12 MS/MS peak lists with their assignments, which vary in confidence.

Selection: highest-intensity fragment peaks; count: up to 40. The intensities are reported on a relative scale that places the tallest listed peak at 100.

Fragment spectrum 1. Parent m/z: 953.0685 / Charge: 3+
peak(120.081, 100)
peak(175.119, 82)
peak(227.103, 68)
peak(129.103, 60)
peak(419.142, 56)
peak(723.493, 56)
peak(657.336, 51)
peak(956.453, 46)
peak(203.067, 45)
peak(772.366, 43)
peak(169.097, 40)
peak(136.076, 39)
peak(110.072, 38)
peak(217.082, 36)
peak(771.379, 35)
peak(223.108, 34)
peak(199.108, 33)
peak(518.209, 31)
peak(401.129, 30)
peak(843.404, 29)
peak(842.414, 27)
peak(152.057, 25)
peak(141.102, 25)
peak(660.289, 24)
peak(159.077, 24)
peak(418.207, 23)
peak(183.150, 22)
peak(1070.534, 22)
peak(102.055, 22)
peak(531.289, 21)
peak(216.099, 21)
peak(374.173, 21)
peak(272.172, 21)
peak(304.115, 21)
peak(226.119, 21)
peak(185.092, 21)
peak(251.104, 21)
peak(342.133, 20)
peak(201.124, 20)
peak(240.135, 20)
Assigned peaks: 175.119 = y1, 418.207 = y3, 531.289 = y4, 203.067 = b2, 304.115 = b3, 419.142 = b4, 518.209 = b5, 657.336 = y6-98, 771.379 = y7-98, 842.414 = y8-98, 956.453 = y9-98, 401.129 = b4-18, 199.108 = int(PE-28), 216.099 = int(TN), 217.082 = int(DT), 223.108 = int(SY-28), 227.103 = int(PE), 251.104 = int(SY), 342.133 = int(DPE), 374.173 = int(PEF), 102.055 = imm. E, 120.081 = imm. F, 136.076 = imm. Y
Interpretation: SDTDVSYFDPEFTNALNANGS(ph)LNER via the M+1 peak, probability 0.85
Monoisotopic mass: 2855.1923 Da
Explained intensity: 63%
Bonds covered: 7 of 24
Protein's organism: Neurospora crassa

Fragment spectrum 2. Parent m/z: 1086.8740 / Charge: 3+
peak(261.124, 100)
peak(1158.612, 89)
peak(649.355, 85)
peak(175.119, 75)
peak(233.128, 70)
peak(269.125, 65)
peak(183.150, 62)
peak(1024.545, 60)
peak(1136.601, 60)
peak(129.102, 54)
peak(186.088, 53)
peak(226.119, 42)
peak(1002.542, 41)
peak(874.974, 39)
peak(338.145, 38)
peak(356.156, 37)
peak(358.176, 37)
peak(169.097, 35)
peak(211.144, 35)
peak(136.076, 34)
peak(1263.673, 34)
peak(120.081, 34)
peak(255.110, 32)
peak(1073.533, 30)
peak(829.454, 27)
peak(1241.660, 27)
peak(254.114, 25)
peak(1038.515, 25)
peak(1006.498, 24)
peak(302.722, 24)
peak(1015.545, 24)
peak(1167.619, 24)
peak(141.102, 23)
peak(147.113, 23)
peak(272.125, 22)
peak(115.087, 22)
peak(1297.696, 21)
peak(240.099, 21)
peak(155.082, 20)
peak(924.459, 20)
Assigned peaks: 175.119 = y1, 829.454 = y8, 1297.696 = y12, 649.355 = y12^2, 1073.533 = y20^2, 186.088 = b2, 874.974 = y17-98^2, 1024.545 = y20-98^2, 1158.612 = y23-98^2, 1263.673 = y25-98^2, 255.110 = b3-18, 356.156 = b4-18, 924.459 = b9-17, 269.125 = int(PGN), 358.176 = int(PYP), 136.076 = imm. Y
Interpretation: ANSTPYPLPGNPTTPLATS(ph)PNTRPLANTSAR via the M+1 peak, probability 0.80; or ANSTPYPLPGNPTTPLAT(ph)SPNTRPLANTSAR via the M+1 peak, probability 0.10
The site of the modification is ambiguous.
Protein's organism: Neurospora crassa

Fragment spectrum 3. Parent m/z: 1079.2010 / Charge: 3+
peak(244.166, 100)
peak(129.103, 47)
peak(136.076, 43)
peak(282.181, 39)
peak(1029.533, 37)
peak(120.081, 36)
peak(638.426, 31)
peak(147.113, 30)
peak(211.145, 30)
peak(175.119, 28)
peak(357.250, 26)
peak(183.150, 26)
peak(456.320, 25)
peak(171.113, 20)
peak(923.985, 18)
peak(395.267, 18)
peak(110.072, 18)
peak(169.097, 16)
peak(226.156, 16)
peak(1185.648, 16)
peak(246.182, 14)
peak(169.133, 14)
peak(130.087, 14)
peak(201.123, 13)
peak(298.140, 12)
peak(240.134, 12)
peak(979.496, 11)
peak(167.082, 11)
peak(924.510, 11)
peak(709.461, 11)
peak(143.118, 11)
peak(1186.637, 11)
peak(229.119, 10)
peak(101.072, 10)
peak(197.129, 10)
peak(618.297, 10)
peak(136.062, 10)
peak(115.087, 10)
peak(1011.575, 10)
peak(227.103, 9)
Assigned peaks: 147.113 = y1, 244.166 = y2, 357.250 = y3, 638.426 = y6, 709.461 = y7, 1011.575 = y10, 1185.648 = y12, 171.113 = b2, 129.103 = y1-18, 130.087 = y1-17, 226.156 = y2-18, 143.118 = a2, 282.181 = int(PIA), 395.267 = int(PIAL), 101.072 = imm. Q, 136.076 = imm. Y
Interpretation: AVYSDSYS(ph)PIALDSVVSTLSSSSQAPLALPK via the M+2 peak, probability 0.35; or AVYSDSYSPIALDSVVS(ph)TLSSSSQAPLALPK via the M+2 peak, probability 0.15; or AVYSDS(ph)YSPIALDSVVSTLSSSSQAPLALPK via the M+2 peak, probability 0.10; or AVYS(ph)DSYSPIALDSVVSTLSSSSQAPLALPK via the M+2 peak, probability 0.10
The site of the modification is ambiguous.

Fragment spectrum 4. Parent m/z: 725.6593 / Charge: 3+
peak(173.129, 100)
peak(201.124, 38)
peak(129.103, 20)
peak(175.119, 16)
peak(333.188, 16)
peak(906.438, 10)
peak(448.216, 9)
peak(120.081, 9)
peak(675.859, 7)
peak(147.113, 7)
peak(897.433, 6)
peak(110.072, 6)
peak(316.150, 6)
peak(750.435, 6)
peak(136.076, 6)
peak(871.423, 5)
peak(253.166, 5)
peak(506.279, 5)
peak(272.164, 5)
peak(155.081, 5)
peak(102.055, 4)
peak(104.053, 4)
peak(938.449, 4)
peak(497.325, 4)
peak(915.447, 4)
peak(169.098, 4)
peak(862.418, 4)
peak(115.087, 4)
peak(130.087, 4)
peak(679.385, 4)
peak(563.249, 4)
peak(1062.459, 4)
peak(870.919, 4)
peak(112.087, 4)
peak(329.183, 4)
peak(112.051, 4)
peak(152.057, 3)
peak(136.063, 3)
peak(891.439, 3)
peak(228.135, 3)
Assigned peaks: 175.119 = y1, 333.188 = y3, 448.216 = y4, 563.249 = y5, 201.124 = b2, 272.164 = b3, 329.183 = b4, 1062.459 = y10-64, 938.449 = y18-98^2, 173.129 = a2, 228.135 = int(AGV), 104.053 = imm. M, 112.087 = imm. R-17
Interpretation: SLAGVLRPSS(ph)PTSMM(ox)DDSAR via the M+1 peak, probability 0.45; or SLAGVLRPSSPTS(ph)MM(ox)DDSAR via the M+1 peak, probability 0.15; or SLAGVLRPS(ph)SPTSM(ox)MDDSAR via the M+1 peak, probability 0.10; or SLAGVLRPS(ph)SPTSMM(ox)DDSAR via the M+1 peak, probability 0.10
The site of the modification is ambiguous.

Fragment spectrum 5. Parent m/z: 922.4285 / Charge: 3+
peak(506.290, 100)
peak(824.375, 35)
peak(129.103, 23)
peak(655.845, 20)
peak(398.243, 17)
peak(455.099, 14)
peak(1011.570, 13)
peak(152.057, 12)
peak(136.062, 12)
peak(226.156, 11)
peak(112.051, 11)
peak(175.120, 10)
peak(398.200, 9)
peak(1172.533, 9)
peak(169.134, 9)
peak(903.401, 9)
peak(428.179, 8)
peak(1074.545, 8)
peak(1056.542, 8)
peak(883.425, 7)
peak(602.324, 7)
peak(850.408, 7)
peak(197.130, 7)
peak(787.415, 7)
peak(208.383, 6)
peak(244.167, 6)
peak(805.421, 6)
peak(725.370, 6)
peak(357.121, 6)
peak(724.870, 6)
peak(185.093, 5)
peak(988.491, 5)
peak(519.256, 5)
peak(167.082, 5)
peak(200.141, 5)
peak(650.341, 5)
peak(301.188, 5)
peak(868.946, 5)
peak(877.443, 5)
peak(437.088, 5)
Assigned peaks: 175.120 = y1, 602.324 = y6, 1011.570 = y10, 506.290 = y10^2, 655.845 = y13^2, 197.130 = b2, 877.443 = y18-98^2, 169.134 = a2, 428.179 = int(PSQD)
Interpretation: VPSQDQQESSLSS(ph)PSDPGRVPAATSR via the M+2 peak, probability 0.35; or VPSQDQQESS(ph)LSSPSDPGRVPAATSR via the M+2 peak, probability 0.10; or VPSQDQQES(ph)SLSSPSDPGRVPAATSR via the M+2 peak, probability 0.05; or VPSQDQQESSLS(ph)SPSDPGRVPAATSR via the M+2 peak, probability 0.05
The site of the modification is ambiguous.

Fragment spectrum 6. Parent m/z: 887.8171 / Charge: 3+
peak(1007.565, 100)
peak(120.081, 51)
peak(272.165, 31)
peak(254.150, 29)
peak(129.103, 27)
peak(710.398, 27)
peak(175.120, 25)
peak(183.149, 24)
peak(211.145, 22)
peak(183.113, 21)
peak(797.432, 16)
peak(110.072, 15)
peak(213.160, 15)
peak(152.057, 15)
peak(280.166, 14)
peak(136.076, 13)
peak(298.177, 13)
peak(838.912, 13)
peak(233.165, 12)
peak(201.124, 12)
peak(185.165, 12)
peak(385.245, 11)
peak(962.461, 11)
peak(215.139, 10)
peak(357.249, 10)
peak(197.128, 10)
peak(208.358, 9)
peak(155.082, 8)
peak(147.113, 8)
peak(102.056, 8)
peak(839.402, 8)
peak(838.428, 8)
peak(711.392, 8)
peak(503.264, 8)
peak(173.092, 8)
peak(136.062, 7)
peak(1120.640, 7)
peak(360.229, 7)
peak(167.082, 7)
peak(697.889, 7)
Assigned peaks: 175.120 = y1, 710.398 = y7, 797.432 = y8, 1007.565 = y10, 1120.640 = y11, 201.124 = b2, 272.165 = b3, 385.245 = b4, 183.113 = b2-18, 254.150 = b3-18, 357.249 = a4, 155.082 = int(PG), 173.092 = int(TA), 183.149 = int(LP-28), 185.165 = int(IV-28), 211.145 = int(LP), 213.160 = int(IV), 280.166 = int(PLS-18), 298.177 = int(PLS)
Interpretation: ISALPLS(ph)PGSPGIVTAIPLSPAVGNPR, probability 0.35; or ISALPLSPGS(ph)PGIVTAIPLSPAVGNPR, probability 0.35; or ISALPLSPGSPGIVT(ph)AIPLSPAVGNPR, probability 0.20
The site of the modification is ambiguous.
Protein's organism: Neurospora crassa

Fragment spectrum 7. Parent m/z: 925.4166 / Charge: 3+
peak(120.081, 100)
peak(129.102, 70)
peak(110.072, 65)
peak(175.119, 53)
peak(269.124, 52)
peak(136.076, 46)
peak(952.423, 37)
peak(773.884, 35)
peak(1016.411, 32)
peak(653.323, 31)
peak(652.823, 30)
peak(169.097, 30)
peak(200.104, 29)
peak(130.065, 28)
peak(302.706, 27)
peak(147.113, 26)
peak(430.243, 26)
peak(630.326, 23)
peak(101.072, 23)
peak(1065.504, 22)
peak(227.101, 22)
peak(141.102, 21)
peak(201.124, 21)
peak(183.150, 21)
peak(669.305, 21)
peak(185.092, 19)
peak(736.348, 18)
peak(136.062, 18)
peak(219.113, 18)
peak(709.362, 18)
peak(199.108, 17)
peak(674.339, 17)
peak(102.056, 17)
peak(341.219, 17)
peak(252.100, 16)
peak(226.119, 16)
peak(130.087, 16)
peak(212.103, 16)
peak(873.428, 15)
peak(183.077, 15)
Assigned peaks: 175.119 = y1, 669.305 = y5, 1016.411 = y8, 200.104 = b2, 736.348 = y6-64, 952.423 = y8-64, 1065.504 = y9-64, 183.077 = b2-17, 269.124 = b3-98, 652.823 = b13-98^2, 709.362 = b14-98^2, 773.884 = b15-98^2, 101.072 = imm. Q, 102.056 = imm. E, 110.072 = imm. H, 120.081 = imm. F, 653.323 = b13-98^2 isotope
Interpretation: AQS(ph)LAGHRPSSTELEISEMEAM(ox)FR via the M+1 peak, probability 0.60; or AQSLAGHRPS(ph)STELEISEMEAM(ox)FR via the M+1 peak, probability 0.10; or AQSLAGHRPSS(ph)TELEISEMEAM(ox)FR via the M+1 peak, probability 0.10; or AQSLAGHRPSST(ph)ELEISEMEAM(ox)FR via the M+1 peak, probability 0.05
The site of the modification is ambiguous.
Protein's organism: Neurospora crassa

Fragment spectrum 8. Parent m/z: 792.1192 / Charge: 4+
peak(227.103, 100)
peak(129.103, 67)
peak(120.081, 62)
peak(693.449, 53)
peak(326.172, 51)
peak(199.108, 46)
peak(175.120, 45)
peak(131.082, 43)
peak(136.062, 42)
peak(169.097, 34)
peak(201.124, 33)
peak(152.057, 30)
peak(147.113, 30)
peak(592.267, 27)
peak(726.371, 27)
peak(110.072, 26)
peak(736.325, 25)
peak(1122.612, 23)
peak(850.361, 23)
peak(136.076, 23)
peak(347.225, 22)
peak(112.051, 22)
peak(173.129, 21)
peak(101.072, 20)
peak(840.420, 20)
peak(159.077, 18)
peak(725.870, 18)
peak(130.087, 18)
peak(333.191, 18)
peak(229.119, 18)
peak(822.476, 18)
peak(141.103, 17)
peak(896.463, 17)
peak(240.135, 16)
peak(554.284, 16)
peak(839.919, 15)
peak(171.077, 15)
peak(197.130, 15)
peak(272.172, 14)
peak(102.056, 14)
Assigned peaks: 175.120 = y1, 333.191 = y3, 592.267 = y6, 736.325 = y8, 850.361 = y9, 896.463 = b18^2, 101.072 = imm. Q
Interpretation: KPAPAPAVASLQNRDSGMS(ph)LN(deam)GANGSGSDASR via the M+1 peak, probability 0.30; or KPAPAPAVASLQNRDSGMS(ph)LNGANGSGSDASR via the M+2 peak, probability 0.20
The extra dalton could be deamidation or an isotope peak.

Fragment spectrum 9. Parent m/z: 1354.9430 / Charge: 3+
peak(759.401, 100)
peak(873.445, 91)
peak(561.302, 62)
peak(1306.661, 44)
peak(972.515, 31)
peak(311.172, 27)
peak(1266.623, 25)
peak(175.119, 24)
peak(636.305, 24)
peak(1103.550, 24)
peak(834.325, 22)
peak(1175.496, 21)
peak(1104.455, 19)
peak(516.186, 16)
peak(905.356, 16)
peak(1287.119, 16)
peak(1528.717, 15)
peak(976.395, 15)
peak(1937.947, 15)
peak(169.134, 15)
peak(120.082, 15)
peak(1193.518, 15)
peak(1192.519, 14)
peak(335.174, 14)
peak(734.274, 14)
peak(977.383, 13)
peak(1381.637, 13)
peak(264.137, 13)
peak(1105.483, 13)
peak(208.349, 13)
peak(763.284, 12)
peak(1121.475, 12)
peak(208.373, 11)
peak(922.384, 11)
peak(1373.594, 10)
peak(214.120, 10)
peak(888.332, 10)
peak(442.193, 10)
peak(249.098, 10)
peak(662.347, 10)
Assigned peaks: 175.119 = y1, 561.302 = y5, 662.347 = y6, 759.401 = y7, 873.445 = y8, 972.515 = y9, 1103.550 = y10, 1266.623 = y11, 1381.637 = y12, 1528.717 = y13, 1937.947 = y17, 922.384 = b9, 1121.475 = b11, 1192.519 = b12, 1287.119 = y24-98^2, 249.098 = b2-17, 763.284 = b7-17, 834.325 = b8-17, 905.356 = b9-17, 976.395 = b10-17, 1104.455 = b11-17, 1175.496 = b12-17, 1373.594 = b14-17, 214.120 = int(VN), 311.172 = int(PVN), 120.082 = imm. F, 1193.518 = b12 isotope
Interpretation: QHDNNGNAAAQAPTPPS(ph)ATEAPVNVFDYMVNPTPTTSR via the M+2 peak, probability 0.50; or QHDNNGNAAAQAPTPPSAT(ph)EAPVNVFDYMVNPTPTTSR via the M+2 peak, probability 0.30; or QHDNNGNAAAQAPT(ph)PPSATEAPVNVFDYMVNPTPTTSR via the M+2 peak, probability 0.10
The site of the modification is ambiguous.
Protein's organism: Neurospora crassa

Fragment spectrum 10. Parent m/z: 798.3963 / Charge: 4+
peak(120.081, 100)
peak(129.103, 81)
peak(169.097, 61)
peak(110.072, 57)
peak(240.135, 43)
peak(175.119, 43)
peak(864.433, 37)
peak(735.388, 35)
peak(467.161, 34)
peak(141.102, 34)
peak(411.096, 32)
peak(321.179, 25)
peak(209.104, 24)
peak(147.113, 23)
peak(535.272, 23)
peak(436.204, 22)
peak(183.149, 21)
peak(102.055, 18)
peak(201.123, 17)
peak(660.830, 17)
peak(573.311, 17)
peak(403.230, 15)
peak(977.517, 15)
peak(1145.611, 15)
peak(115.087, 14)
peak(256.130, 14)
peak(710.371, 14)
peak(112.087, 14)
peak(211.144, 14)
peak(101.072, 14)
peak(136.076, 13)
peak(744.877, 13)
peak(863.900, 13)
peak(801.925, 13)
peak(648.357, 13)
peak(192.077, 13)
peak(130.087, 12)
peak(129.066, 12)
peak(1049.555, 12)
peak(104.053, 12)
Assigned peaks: 147.113 = y1, 321.179 = y3, 436.204 = y4, 535.272 = y5, 648.357 = y6, 735.388 = y7, 864.433 = y8, 977.517 = y9, 1145.611 = y11, 573.311 = y11^2, 129.103 = y1-18, 130.087 = y1-17, 240.135 = b2-18, 863.900 = b15-18^2, 102.055 = a1, 256.130 = int(SPA), 104.053 = imm. M, 110.072 = imm. H, 112.087 = imm. R-17, 136.076 = imm. Y
Interpretation: EKS(ph)PPGYHDGRPVIMVLSPAIESIVDSSK via the M+2 peak, probability 0.55; or EKSPPGYHDGRPVIMVLS(ph)PAIESIVDSSK via the M+2 peak, probability 0.20; or EKSPPGY(ph)HDGRPVIMVLSPAIESIVDSSK via the M+2 peak, probability 0.15
The site of the modification is ambiguous.
Protein's organism: Neurospora crassa

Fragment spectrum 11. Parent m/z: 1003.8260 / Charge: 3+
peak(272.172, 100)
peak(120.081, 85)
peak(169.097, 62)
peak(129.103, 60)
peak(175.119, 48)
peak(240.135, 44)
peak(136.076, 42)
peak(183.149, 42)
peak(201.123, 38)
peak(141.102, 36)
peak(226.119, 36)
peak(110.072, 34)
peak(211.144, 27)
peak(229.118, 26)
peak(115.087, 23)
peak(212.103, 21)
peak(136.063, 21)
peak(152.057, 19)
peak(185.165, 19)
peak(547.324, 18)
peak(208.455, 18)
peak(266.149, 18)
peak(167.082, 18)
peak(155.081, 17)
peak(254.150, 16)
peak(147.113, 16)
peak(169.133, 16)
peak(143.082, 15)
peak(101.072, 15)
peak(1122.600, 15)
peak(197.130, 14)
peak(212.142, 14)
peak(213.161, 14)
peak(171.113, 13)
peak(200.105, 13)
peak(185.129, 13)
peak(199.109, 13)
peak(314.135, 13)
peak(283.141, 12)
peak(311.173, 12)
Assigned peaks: no ion series assigned
Interpretation: no peptide assigned

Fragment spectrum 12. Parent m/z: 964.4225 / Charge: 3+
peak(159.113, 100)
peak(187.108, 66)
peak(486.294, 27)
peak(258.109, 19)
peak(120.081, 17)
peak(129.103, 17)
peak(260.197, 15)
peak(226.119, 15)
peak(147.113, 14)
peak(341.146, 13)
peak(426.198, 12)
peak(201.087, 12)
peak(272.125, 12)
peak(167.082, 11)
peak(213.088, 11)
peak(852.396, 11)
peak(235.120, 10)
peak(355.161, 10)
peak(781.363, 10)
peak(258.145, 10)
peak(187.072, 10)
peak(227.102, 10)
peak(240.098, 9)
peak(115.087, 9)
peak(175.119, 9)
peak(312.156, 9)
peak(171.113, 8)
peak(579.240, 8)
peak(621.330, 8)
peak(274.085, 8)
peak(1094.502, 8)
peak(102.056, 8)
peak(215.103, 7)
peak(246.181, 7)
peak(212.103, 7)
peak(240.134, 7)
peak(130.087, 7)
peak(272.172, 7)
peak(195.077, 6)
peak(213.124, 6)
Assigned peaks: 147.113 = y1, 246.181 = y2, 187.072 = b2, 129.103 = y1-18, 130.087 = y1-17, 102.056 = imm. E, 120.081 = imm. F
Interpretation: GEEPQM(ox)NDPQDPHSSGLNQYEFEVK, probability 0.45

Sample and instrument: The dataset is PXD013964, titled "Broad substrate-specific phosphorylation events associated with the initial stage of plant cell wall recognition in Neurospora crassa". The sample analysed here came from Neurospora crassa. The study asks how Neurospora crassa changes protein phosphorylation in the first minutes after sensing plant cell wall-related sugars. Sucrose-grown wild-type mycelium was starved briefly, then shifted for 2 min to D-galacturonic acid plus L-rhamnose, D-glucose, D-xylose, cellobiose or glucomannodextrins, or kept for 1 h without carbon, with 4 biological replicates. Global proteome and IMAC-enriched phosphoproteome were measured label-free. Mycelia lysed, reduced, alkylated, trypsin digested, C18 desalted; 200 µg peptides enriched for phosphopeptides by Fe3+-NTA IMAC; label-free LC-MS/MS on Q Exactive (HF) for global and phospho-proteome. Proteins were subjected to digestion with trypsin.